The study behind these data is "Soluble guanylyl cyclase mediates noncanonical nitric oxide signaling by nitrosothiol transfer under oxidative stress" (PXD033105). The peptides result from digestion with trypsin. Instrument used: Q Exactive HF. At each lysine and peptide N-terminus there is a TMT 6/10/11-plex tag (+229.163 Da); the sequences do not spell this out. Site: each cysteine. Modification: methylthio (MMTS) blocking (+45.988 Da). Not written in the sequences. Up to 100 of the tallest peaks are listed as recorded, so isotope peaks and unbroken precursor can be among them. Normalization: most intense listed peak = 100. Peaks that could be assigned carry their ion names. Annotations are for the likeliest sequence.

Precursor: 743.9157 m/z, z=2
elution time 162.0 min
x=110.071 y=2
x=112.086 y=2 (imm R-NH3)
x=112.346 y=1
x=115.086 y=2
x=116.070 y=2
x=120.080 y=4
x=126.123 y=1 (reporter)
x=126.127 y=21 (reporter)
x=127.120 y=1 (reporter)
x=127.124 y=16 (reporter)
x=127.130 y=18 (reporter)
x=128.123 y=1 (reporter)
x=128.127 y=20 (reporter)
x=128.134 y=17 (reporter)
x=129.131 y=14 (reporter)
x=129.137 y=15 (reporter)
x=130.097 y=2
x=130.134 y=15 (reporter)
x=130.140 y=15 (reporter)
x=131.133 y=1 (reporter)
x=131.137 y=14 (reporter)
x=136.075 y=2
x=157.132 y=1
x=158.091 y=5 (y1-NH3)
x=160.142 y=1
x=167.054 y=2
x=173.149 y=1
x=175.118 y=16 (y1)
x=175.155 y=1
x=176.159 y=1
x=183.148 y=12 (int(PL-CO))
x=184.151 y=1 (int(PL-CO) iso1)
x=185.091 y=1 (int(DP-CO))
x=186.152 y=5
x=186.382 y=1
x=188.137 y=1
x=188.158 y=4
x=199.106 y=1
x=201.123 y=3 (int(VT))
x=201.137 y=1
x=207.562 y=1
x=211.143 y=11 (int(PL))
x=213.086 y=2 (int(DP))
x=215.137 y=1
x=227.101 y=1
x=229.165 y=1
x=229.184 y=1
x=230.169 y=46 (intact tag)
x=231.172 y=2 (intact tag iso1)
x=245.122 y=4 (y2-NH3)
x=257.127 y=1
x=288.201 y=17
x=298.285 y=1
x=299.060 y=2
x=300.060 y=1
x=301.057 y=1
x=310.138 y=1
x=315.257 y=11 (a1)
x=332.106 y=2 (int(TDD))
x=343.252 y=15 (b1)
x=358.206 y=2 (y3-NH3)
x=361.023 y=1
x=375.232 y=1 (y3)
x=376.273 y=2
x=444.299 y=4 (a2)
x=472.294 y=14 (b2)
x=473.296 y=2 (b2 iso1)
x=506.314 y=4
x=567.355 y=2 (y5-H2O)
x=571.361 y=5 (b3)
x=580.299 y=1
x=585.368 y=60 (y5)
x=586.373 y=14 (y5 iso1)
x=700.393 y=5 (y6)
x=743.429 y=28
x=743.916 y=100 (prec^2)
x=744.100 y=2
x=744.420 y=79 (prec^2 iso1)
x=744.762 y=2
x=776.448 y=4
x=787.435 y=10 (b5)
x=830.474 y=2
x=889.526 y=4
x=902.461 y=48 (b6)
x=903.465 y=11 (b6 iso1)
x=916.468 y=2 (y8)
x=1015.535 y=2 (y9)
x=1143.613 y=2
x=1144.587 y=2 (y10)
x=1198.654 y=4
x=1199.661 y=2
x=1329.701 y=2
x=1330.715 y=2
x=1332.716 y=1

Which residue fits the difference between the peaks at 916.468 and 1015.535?
The two peaks differ by 99.067; this matches valine (V), residue mass 99.068.

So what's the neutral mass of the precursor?
1485.817 Da, found by subtracting 1.00728 from the m/z and multiplying the difference by 2.

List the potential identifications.
LEVTDDPLLSR - 99%

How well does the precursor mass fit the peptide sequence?
Using the theoretical m/z of 743.9194, one obtains an error of -4.9 ppm.